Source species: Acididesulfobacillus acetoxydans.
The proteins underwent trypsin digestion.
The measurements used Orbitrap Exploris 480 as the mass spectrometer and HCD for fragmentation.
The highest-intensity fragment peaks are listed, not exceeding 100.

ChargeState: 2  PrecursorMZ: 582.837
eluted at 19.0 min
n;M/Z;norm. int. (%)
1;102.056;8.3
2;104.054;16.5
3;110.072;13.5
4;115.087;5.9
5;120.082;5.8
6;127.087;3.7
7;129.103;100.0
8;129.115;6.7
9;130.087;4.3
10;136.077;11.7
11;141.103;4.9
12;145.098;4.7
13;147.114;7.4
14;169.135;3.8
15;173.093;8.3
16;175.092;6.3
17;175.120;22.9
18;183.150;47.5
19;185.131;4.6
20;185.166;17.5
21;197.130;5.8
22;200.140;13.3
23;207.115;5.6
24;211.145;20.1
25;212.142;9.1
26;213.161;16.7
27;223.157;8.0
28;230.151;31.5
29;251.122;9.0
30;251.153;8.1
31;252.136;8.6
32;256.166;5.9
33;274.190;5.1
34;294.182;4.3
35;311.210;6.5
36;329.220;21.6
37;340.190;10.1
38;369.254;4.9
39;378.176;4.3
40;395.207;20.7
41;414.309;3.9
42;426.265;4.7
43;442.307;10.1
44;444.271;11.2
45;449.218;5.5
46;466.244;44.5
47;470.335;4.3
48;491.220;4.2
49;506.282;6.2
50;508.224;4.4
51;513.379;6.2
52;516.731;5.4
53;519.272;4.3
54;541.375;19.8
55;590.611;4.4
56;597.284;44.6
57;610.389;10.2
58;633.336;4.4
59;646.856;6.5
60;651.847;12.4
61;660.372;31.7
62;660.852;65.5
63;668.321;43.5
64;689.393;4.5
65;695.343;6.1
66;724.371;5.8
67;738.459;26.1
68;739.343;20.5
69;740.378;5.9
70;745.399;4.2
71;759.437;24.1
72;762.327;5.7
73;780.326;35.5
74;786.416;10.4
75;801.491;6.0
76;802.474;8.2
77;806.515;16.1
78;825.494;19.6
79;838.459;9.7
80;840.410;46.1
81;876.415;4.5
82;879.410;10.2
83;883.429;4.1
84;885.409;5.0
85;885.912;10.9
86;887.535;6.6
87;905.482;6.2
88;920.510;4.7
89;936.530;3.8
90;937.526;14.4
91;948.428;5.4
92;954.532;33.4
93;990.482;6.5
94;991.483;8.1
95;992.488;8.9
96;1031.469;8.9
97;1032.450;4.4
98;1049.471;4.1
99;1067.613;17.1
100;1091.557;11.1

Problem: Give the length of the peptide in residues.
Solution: The peptide is 11 residues long.

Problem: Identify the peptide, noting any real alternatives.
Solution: PLESPNGPLIK [almost certain, 99%]

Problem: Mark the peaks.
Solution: [(102.06, "immonium E"), (129.10, "y1-H2O+"), (130.09, "y1-NH3+"), (147.11, "y1+"), (183.15, "a2+"), (211.15, "b2+"), (340.19, "b3+"), (470.34, "y4+"), (695.34, "b7+"), (738.46, "y7+"), (825.49, "y8+"), (905.48, "b9+"), (936.53, "y9-H2O+"), (954.53, "y9+"), (1067.61, "y10+")]

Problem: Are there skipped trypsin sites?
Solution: Count: 0.